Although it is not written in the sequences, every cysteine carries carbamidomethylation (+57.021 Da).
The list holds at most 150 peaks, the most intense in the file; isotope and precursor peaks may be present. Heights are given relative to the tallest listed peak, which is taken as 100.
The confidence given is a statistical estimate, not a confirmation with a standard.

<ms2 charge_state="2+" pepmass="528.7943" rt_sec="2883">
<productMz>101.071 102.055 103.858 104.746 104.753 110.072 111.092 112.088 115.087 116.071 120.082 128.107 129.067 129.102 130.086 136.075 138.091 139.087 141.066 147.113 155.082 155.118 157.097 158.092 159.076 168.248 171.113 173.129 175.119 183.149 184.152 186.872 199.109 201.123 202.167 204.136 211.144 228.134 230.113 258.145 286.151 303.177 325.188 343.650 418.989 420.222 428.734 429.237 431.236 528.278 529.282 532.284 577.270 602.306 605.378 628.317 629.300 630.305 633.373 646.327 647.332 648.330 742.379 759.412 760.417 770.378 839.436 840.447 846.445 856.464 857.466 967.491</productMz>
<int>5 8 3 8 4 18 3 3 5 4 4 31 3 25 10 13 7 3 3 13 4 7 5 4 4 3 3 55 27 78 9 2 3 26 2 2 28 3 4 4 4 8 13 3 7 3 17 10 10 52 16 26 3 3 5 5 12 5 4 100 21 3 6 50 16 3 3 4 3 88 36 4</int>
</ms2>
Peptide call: VTPLNTQQR (prob. 99%)
Modified residues: none | Formula: C44H77N15O15 | Error: +1.6 ppm | Intensity explained: 69% | Source protein: General L-amino acid-binding periplasmic protein AapJ (aapJ_2, A0ABR4RI95) | Location: 79-87 | Protein's organism: Bordetella bronchiseptica | Precursor neutral mass: 1055.574 Da | Residues the ladder does not order: V1-T2
Fragment ions: y5 646.327, y7 856.464, int PL-CO 183.149, a2 173.129, y6 759.412, y7 M+1 857.466, int PL 211.144, y1 175.119, b2 201.123, y4 532.284, y5 M+1 647.332, y7++ 428.734, y6 M+1 760.417, int PLN 325.188, y5-NH3 629.300, y3 431.236, y7++ M+1 429.237, int PL-CO M+1 184.152, y2 303.177, y6-NH3 742.379, imm Q 101.071, y5-H2O 628.317, y5-NH3 M+1 630.305, y1-NH3 158.092, y2-NH3 286.151, int TQ 230.113, y5 M+2 648.330, imm R-NH3 112.088, int LN 228.134, y7-NH3++ 420.222, int TP-CO 171.113, y7-NH3 839.436, int TP 199.109

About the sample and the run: Source species: Bordetella bronchiseptica. The protein sample was treated with trypsin for digestion. What were the spectra measured on? Q Exactive.